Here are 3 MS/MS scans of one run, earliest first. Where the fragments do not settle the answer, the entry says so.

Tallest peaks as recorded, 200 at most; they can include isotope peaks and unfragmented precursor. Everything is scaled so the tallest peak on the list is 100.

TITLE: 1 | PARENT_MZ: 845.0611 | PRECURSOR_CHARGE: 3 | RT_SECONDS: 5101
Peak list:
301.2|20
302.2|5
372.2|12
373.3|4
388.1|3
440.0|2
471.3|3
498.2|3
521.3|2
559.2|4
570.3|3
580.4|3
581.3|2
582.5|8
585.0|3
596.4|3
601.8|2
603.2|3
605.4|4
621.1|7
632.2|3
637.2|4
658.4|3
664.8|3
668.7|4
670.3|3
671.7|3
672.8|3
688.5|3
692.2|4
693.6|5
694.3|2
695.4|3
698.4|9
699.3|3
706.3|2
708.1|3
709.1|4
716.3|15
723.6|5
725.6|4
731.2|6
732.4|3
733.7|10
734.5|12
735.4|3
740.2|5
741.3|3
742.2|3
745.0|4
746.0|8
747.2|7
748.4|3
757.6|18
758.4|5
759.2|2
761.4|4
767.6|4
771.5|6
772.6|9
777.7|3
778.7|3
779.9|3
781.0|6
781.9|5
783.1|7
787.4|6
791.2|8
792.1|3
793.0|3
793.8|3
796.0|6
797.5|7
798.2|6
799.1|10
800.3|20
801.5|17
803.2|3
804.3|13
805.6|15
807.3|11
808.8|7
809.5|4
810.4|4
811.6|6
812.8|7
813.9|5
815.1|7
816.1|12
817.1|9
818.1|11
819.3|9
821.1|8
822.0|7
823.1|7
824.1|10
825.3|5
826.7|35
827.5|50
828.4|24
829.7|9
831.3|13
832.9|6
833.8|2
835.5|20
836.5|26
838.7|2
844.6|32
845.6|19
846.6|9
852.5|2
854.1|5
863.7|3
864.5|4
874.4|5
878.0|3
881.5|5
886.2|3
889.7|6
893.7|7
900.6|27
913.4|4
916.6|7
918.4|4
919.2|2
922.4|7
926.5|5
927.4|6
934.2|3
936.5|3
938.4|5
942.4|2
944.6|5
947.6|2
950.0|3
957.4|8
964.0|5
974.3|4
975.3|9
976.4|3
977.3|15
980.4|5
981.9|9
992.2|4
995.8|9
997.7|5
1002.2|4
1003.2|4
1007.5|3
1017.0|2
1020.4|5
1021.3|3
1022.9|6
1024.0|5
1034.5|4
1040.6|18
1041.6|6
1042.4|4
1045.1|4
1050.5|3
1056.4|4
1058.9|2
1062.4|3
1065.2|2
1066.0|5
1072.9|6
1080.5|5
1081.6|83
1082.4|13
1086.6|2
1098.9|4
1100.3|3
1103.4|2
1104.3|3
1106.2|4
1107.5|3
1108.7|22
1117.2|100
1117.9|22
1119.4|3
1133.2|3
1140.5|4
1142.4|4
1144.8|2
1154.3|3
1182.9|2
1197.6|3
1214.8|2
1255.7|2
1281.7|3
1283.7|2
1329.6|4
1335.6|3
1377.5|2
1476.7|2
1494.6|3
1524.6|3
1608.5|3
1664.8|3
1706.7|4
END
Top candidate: EEM(+15.99)SQLTGQN(+0.98)SGDVNVEINVAPGK
Estimated confidence: 0.75
Alternatives: EEM(+15.99)SQLTGQNSGDVN(+0.98)VEINVAPGK - 0.05
Too few site-determining ions to place the modification firmly.
Neutral mass: 2532.161 Da
Annotated peaks under the best match: 301.2 is y(3), 372.2 is y(4), 471.3 is y(5), 698.4 is y(7), 827.5 is y(8), 926.5 is y(9), 1040.6 is y(10), 757.6 is y(15)++, 900.6 is y(18)++, 957.4 is y(19)++, 734.5 is b(6), 835.5 is b(7), 1020.4 is b(9), 804.3 is b(15)++, 1706.7 is b(16), 975.3 is b(18)++, 1081.6 is b(20)++, 1117.2 is b(21)++, 716.3 is b(6)-H2O, 807.3 is a(7), 373.3 is y(4) M+1, 699.3 is y(7) M+1, 735.4 is b(6) M+1, 828.4 is y(8) M+1, 1041.6 is y(10) M+1

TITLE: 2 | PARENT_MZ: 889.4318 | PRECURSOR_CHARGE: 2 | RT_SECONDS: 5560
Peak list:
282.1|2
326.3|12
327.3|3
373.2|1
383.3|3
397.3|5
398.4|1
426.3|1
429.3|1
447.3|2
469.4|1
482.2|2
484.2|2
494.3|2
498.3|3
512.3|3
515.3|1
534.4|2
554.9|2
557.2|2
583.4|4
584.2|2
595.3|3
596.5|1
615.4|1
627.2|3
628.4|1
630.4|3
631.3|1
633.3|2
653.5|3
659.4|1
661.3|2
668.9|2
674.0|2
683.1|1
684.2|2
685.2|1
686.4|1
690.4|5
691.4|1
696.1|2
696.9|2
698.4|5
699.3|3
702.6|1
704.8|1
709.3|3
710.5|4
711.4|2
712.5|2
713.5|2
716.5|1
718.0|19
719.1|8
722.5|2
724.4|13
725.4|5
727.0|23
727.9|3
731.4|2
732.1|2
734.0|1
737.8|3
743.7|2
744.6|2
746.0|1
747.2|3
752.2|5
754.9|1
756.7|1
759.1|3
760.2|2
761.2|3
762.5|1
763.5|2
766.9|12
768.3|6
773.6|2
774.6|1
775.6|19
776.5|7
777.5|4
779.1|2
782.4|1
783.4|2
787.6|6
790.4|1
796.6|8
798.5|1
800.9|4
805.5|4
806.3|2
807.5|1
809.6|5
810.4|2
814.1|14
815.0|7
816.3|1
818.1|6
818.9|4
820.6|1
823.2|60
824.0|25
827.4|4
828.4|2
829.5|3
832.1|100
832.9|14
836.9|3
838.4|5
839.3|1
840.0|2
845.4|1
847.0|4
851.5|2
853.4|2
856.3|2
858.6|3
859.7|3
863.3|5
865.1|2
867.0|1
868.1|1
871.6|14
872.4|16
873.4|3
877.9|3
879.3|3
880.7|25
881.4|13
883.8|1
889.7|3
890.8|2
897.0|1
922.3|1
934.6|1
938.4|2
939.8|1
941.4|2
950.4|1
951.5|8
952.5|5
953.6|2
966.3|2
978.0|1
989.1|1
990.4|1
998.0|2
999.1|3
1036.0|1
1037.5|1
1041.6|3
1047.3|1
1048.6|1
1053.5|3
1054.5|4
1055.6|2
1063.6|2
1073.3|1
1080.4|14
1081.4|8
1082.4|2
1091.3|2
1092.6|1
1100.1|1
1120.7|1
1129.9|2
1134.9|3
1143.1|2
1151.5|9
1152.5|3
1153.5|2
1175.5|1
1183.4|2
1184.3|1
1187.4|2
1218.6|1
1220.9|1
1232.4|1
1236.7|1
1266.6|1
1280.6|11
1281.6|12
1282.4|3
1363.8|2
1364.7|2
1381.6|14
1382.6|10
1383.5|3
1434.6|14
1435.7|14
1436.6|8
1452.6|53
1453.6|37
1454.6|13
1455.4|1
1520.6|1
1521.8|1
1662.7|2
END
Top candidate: TN(+0.98)HQLENLEAETAPLP
Estimated confidence: 0.70
Alternatives: TNHQ(+0.98)LENLEAETAPLP - 0.25
Too few site-determining ions to place the modification firmly.
Neutral mass: 1776.849 Da
Annotated peaks under the best match: 326.3 is y(3), 397.3 is y(4), 498.3 is y(5), 698.4 is y(7), 827.4 is y(8), 1054.5 is y(10), 482.2 is b(4), 595.3 is b(5), 724.4 is b(6), 838.4 is b(7), 951.5 is b(8), 1080.4 is b(9), 1151.5 is b(10), 1280.6 is b(11), 1381.6 is b(12), 1452.6 is b(13), 727.0 is b(13)++, 775.6 is b(14)++, 832.1 is b(15)++, 1434.6 is b(13)-H2O, 718.0 is b(13)-H2O++, 823.2 is b(15)-H2O++, 880.7 is prec-H2O++, 398.4 is y(4) M+1, 596.5 is b(5) M+1, 725.4 is b(6) M+1, 828.4 is y(8) M+1, 839.3 is b(7) M+1, 952.5 is b(8) M+1, 1055.6 is y(10) M+1, 1081.4 is b(9) M+1, 1152.5 is b(10) M+1, 1382.6 is b(12) M+1, 1435.7 is b(13)-H2O M+1, 1453.6 is b(13) M+1

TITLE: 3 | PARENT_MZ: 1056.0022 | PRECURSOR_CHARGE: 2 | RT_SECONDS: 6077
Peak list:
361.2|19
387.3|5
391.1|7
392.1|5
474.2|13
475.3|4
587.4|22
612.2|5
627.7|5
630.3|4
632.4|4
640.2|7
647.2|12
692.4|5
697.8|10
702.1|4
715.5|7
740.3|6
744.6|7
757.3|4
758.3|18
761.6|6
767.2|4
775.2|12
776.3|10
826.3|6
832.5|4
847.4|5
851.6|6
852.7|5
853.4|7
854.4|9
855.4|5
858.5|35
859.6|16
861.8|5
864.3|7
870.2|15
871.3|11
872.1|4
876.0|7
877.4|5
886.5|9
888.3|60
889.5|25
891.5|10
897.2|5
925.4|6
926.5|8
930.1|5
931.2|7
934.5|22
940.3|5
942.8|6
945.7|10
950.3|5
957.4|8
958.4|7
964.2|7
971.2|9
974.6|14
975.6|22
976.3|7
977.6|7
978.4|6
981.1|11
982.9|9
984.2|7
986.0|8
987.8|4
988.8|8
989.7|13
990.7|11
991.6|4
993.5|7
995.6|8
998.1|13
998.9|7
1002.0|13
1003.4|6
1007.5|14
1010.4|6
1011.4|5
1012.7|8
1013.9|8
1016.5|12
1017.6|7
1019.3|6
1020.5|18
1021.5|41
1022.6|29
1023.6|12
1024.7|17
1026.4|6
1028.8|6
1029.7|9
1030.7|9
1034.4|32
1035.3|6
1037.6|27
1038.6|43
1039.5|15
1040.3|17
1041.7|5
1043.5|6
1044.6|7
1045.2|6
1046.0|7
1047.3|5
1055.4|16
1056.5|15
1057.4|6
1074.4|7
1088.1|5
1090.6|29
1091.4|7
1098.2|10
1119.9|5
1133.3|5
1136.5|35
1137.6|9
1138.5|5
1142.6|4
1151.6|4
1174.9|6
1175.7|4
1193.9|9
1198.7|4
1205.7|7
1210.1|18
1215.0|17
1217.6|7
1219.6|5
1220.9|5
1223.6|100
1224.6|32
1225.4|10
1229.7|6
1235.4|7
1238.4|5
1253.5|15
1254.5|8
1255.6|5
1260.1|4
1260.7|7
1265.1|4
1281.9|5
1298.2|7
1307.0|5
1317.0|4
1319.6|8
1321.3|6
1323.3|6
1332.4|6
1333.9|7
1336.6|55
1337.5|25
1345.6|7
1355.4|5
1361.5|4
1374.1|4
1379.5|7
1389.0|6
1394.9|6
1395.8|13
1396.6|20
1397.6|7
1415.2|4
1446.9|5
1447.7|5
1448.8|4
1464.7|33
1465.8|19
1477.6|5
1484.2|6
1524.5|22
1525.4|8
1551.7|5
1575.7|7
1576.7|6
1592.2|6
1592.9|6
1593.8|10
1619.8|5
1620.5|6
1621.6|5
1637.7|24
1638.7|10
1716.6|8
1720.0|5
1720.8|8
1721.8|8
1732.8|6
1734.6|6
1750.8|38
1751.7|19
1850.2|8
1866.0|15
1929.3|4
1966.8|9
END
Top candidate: DQM(+15.99)QQQLSDYE(+14.02)QLLDVK
Estimated confidence: 0.90
Chemical formula: C89H143N23O34S | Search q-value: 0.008 | Neutral mass: 2109.990 Da
Annotated peaks: 361.2 is y(3), 474.2 is y(4), 587.4 is y(5), 715.5 is y(6), 858.5 is y(7), 1021.5 is y(8), 1136.5 is y(9), 1223.6 is y(10), 1336.6 is y(11), 1464.7 is y(12), 1592.9 is y(13), 1720.8 is y(14), 934.5 is y(15)++, 391.1 is b(3), 647.2 is b(5), 775.2 is b(6), 888.3 is b(7), 975.6 is b(8), 1090.6 is b(9), 1253.5 is b(10), 1396.6 is b(11), 1524.5 is b(12), 1637.7 is b(13), 1750.8 is b(14), 1205.7 is y(10)-H2O, 1447.7 is y(12)-NH3, 1575.7 is y(13)-NH3, 630.3 is b(5)-NH3, 757.3 is b(6)-H2O, 758.3 is b(6)-NH3, 870.2 is b(7)-H2O, 957.4 is b(8)-H2O, 1235.4 is b(10)-H2O, 1379.5 is b(11)-NH3, 1619.8 is b(13)-H2O, 1732.8 is b(14)-H2O, 475.3 is y(4) M+1, 859.6 is y(7) M+1, 1022.6 is y(8) M+1, 1091.4 is b(9) M+1, 1137.6 is y(9) M+1, 1224.6 is y(10) M+1, 1254.5 is b(10) M+1, 1337.5 is y(11) M+1, 1397.6 is b(11) M+1, 1448.8 is y(12)-NH3 M+1, 1465.8 is y(12) M+1, 1525.4 is b(12) M+1, 1576.7 is y(13)-NH3 M+1, 1638.7 is b(13) M+1, 1721.8 is y(14) M+1, 1751.7 is b(14) M+1

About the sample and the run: organism=Mus musculus. The sample: material: brain HA immunoprecipitate, HA-MOP gel band; genotype: HA-MOP knock-in (HA-tagged Oprm1); treatment: etonitazene; dose: 30 µg/kg i.p; time: 30 min; extract: anti-HA immunoprecipitation, in-gel tryptic digest. The protease used was trypsin. Data were collected with CID fragmentation on LTQ Orbitrap Velos. Low-resolution MS/MS; allow 0.5 m/z on fragment masses.